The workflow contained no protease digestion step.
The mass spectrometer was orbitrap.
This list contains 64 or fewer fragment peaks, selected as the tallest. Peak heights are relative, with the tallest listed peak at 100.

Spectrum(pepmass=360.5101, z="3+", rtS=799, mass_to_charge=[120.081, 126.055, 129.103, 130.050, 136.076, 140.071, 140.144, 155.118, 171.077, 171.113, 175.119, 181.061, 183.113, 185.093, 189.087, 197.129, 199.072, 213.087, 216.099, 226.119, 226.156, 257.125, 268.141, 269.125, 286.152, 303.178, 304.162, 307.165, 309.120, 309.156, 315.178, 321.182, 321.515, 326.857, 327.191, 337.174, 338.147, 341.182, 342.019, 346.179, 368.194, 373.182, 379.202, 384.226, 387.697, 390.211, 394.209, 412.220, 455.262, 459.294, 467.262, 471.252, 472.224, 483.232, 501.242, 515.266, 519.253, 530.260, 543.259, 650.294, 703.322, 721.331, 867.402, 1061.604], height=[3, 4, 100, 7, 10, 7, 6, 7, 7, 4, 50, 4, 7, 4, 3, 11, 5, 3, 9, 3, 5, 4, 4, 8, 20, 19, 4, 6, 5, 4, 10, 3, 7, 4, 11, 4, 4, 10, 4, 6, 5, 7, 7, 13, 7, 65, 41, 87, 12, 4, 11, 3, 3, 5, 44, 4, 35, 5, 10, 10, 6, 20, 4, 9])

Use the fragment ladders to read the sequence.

The neutral mass calculated from the precursor m/z 360.5101 and charge 3+ is 1078.508 Da.

y series (read from the C-terminus; start 19.018, water plus a proton):
y1 175.119: +156.101 = R
y2 303.178: +128.059 = Q
y3 390.211: +87.033 = S
y4 519.253: +129.042 = E
y5 650.294: +131.041 = M
y6 721.331: +71.037 = A
Delta mass, final y ion to intact peptide (MH+): 358.18 = an open gap

These steps get as far as (358.18 Da)AMESQR, leaving the gaps open.

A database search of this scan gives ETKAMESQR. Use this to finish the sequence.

358.18 = ETK (calculated 358.185)
Peptide mass: 1078.508 Da (calculated).

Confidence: 99%
Labelled peaks: 175.119: y1; 303.178: y2; 390.211: y3; 519.253: y4; 650.294: y5; 721.331: y6; 286.152: y2-NH3; 373.182: y3-NH3; 501.242: y4-H2O; 703.322: y6-H2O; 213.087: b2-H2O; 341.182: b3-H2O; 412.220: b4-H2O; 543.259: b5-H2O; 216.099: internal SQ